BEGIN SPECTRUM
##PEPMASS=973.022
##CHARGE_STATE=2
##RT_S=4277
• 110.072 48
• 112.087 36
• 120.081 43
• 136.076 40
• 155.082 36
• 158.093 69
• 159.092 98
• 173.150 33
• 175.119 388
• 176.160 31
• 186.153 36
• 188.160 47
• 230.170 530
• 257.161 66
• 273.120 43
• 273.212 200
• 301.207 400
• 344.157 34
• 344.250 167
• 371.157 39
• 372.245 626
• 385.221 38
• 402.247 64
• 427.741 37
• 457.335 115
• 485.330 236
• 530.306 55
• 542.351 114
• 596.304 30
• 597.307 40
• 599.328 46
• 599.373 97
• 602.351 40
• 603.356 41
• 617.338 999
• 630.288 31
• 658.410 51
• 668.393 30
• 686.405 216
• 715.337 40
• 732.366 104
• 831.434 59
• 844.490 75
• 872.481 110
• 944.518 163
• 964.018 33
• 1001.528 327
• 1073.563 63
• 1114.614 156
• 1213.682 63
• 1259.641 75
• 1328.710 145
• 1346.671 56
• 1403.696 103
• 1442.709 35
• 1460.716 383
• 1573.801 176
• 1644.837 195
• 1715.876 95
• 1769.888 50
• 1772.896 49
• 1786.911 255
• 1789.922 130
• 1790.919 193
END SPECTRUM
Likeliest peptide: [TMT6plex]-AAIGGSWELVDSQGAVR
Posterior probability: 0.99
Modified residues: a TMT 6/10/11-plex tag on the N-terminus
Formula: C82[13C]4H138N23[15N]O27
Monoisotopic mass: 1944.0268 Da
Bonds covered: 14 of 16
Source protein: AT19154p (Scox, Q9VMX4)
Position in protein: 78-94
Residues whose order the peaks leave open: G14-V16
Marked peaks: immonium R-NH3 (112.087) | y1-NH3 (158.093) | immonium W (159.092) | y1 (175.119) | whole tag (230.170) | y2-NH3 (257.161) | int(SQG) (273.120) | a1 (273.212) | b1 (301.207) | int(SQGA) (344.157) | a2 (344.250) | b2 (372.245) | y4-NH3 (385.221) | y4 (402.247) | a3 (457.335) | b3 (485.330) | y5 (530.306) | b4 (542.351) | y6-H2O (599.328) | b5 (599.373) | y6 (617.338) | a6 (658.410) | b6-H2O (668.393) | b6 (686.405) | y7-NH3 (715.337) | y7 (732.366) | y8 (831.434) | a7 (844.490) | b7 (872.481) | y9 (944.518) | parent-H2O++ (964.018) | b8 (1001.528) | y10 (1073.563) | b9 (1114.614) | b10 (1213.682) | y11 (1259.641) | b11 (1328.710) | y12 (1346.671) | y13 (1403.696) | y14-H2O (1442.709) | y14 (1460.716) | y15 (1573.801) | y16 (1644.837)

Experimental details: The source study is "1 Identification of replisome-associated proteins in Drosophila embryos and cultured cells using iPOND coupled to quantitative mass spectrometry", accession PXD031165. Organism: Drosophila melanogaster. Recorded for this sample: extract: iPOND streptavidin pull-down of EdU-labelled nascent chromatin; multiplexed conditions: EdU pulse and thymidine chase replicates. Digested with trypsin. Peptides were fragmented with HCD.